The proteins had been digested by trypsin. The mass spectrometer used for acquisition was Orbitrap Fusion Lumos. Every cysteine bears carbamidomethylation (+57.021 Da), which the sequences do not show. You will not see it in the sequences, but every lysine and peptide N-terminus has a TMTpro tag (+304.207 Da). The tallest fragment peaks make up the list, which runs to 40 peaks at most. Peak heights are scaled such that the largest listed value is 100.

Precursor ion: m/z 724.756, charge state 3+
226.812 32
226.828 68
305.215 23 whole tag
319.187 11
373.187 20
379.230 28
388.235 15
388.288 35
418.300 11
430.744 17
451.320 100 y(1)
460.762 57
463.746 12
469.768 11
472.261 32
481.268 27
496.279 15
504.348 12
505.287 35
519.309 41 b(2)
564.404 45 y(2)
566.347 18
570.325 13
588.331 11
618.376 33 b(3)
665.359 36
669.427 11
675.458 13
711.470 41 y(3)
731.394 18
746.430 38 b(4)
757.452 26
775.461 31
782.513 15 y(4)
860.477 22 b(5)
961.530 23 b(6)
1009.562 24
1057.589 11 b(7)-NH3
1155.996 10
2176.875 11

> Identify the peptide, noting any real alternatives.
#1 VDVQNTLTTNAFLK (prob. 99%)

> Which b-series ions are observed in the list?
b2, b3, b4, b5 and b6.